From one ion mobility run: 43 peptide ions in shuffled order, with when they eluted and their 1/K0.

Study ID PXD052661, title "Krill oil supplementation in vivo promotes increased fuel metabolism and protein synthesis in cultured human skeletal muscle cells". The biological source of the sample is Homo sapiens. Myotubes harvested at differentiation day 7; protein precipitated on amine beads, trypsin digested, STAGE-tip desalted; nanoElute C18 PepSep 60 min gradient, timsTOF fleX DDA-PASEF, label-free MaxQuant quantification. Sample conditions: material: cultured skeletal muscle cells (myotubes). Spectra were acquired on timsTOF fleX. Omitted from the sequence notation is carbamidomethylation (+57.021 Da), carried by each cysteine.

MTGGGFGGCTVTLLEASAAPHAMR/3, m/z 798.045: 35.8 min, 1/K0 0.936
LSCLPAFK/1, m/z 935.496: 24.4 min, 1/K0 1.270
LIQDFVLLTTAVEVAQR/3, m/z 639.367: 56.3 min, 1/K0 0.861
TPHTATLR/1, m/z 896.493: 2.6 min, 1/K0 1.249
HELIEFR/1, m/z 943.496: 18.8 min, 1/K0 1.273
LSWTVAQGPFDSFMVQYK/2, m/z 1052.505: 52.8 min, 1/K0 1.083
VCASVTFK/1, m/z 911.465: 15.2 min, 1/K0 1.266
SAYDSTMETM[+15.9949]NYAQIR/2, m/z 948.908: 23.0 min, 1/K0 1.015
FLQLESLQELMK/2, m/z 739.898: 50.1 min, 1/K0 0.937
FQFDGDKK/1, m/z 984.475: 10.1 min, 1/K0 1.273
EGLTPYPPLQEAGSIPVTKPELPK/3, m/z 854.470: 38.7 min, 1/K0 0.991
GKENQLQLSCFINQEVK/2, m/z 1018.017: 31.4 min, 1/K0 1.066
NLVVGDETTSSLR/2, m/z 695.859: 21.8 min, 1/K0 0.888
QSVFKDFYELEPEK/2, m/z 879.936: 32.1 min, 1/K0 1.007
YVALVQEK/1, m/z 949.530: 15.6 min, 1/K0 1.274
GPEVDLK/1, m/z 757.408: 11.8 min, 1/K0 1.145
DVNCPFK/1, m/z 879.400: 14.5 min, 1/K0 1.235
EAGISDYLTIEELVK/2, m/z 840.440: 48.6 min, 1/K0 0.999
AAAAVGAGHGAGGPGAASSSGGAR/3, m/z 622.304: 7.9 min, 1/K0 0.879
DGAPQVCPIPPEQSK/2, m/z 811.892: 21.1 min, 1/K0 0.932
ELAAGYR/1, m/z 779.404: 17.5 min, 1/K0 1.146
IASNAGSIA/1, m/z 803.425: 13.8 min, 1/K0 1.155
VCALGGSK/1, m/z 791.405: 7.7 min, 1/K0 1.170
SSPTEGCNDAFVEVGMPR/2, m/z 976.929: 29.4 min, 1/K0 1.029
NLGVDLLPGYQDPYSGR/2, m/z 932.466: 40.1 min, 1/K0 1.019
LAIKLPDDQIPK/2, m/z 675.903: 28.5 min, 1/K0 0.934
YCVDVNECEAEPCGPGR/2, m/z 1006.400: 20.0 min, 1/K0 1.023
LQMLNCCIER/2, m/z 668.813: 23.6 min, 1/K0 0.882
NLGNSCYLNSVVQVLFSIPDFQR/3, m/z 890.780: 64.2 min, 1/K0 0.974
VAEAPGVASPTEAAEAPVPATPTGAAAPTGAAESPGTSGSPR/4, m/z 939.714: 29.6 min, 1/K0 1.060
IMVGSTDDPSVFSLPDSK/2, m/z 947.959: 37.4 min, 1/K0 1.024
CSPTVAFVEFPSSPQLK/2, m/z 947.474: 40.3 min, 1/K0 1.046
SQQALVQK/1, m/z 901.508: 7.6 min, 1/K0 1.255
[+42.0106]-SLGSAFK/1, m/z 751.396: 10.9 min, 1/K0 1.139
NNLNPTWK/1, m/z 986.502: 14.8 min, 1/K0 1.275
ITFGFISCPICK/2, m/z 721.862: 39.9 min, 1/K0 0.903
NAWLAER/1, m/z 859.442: 16.0 min, 1/K0 1.219
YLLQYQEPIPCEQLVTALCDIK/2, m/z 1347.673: 54.9 min, 1/K0 1.263
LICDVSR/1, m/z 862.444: 11.8 min, 1/K0 1.230
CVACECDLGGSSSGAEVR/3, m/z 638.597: 15.9 min, 1/K0 0.860
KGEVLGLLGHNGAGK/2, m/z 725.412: 16.8 min, 1/K0 0.946
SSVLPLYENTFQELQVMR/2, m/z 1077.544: 51.5 min, 1/K0 1.094
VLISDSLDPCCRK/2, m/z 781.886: 21.8 min, 1/K0 0.969